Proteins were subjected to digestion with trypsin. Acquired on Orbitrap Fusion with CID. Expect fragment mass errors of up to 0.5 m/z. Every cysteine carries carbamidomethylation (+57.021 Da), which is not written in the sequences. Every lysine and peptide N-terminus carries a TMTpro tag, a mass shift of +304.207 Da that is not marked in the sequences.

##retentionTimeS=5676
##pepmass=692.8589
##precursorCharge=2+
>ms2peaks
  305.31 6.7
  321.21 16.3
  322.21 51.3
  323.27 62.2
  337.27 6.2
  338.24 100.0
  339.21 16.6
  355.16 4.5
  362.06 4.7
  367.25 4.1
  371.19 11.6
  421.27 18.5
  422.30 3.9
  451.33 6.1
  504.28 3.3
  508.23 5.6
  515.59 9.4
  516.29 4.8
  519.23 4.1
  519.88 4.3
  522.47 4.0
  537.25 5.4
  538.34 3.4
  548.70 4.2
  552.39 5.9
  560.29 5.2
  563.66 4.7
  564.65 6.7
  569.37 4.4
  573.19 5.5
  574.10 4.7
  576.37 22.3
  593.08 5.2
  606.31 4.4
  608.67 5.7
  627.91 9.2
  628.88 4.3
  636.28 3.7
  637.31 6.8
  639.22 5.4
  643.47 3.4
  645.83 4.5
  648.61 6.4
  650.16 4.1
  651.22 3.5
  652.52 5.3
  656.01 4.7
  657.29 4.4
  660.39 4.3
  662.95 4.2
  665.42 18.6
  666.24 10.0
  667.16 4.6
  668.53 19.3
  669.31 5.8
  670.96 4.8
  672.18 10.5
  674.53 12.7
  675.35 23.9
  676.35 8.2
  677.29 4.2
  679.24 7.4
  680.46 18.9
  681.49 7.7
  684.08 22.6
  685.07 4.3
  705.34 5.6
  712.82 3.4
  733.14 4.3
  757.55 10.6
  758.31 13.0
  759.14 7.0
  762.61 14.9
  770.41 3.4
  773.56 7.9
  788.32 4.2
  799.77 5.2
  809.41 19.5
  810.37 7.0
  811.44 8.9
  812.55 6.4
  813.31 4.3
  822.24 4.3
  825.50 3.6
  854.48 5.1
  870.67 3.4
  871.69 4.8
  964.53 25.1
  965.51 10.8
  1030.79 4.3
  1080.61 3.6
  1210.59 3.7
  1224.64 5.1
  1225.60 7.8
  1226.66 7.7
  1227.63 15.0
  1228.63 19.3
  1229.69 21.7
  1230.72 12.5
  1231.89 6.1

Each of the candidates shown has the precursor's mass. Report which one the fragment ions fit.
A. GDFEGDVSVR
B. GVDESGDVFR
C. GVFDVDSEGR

GVDESGDVFR, listed as B. The b and y ion matches total 3 for A, 10 for B and 5 for C.

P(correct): 0.98
What each peak is:
y_2: 322.21
y_3: 421.27
y_6: 680.46
y_7: 809.41
b_3: 576.37
b_4: 705.34
b_7: 964.53
b_9: 1210.59
parent-18^2+: 684.08
y_3 iso1: 422.30
y_6 iso1: 681.49
y_7 iso1: 810.37
b_7 iso1: 965.51